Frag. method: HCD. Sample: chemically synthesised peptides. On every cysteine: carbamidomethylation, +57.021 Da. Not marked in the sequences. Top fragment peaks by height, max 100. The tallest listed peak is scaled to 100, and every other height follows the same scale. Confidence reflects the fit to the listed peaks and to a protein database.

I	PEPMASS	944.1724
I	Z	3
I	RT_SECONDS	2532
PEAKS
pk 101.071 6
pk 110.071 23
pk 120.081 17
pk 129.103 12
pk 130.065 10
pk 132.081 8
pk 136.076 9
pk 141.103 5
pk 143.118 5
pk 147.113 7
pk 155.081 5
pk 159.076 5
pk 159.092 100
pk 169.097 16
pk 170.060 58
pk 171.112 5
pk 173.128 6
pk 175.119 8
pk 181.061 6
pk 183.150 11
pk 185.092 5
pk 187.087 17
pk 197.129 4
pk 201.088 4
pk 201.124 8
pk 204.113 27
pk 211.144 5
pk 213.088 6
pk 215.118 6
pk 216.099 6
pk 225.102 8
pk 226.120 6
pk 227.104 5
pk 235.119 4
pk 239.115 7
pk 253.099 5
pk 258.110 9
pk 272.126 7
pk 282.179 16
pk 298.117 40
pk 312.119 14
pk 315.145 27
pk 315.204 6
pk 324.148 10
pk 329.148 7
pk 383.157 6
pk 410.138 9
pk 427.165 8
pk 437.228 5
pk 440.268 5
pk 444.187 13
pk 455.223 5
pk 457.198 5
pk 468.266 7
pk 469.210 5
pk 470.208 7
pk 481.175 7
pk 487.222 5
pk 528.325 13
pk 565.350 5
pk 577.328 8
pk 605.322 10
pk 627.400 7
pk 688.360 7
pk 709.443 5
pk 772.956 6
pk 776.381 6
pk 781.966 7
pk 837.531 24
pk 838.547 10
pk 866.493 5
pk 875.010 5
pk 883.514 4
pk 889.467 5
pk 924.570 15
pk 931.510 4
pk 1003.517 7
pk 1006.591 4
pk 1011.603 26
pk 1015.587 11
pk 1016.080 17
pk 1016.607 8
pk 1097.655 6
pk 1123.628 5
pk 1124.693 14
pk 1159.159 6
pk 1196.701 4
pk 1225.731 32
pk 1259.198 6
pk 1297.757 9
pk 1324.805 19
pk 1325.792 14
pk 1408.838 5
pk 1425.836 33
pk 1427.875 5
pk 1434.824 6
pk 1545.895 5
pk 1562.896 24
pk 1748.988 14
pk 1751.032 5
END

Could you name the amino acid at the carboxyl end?
The residue is lysine (K).

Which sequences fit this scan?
{"WQEAASQPALWHTVTLSSPLVGRPAK": 0.99}

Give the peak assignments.
101.07 Q immonium, 110.07 H immonium, 129.10 y1-H2O, 141.10 internal-PA-CO, 147.11 y1, 159.08 internal-AS, 159.09 W immonium, 169.10 internal-PA, 183.15 internal-PL-CO, 185.09 internal-SP, 201.09 internal-EA, 201.12 y2-NH3, 211.14 internal-PL, 216.10 internal-SQ, 226.12 internal-QP, 239.12 internal-HT, 258.11 internal-QE, 272.13 internal-EAA, 298.12 b2-NH3, 315.15 b2, 315.20 y3, 324.15 internal-WH, 329.15 internal-QEA, 427.17 b3-NH3, 437.23 internal-LWH, 444.19 b3, 468.27 internal-PALW, 528.33 y5, 605.32 internal-PALWH, 627.40 y6, 772.96 y15-H2O²⁺, 781.97 y15²⁺, 837.53 y8, 866.49 y16-NH3²⁺, 875.01 y16²⁺, 924.57 y9, 1006.59 y19-H2O²⁺, 1011.60 y10, 1015.59 y19²⁺, 1016.08 y19²⁺ iso1, 1124.69 y11, 1225.73 y12, 1324.81 y13, 1408.84 y14-NH3, 1425.84 y14, 1545.90 y15-NH3, 1562.90 y15, 1748.99 y16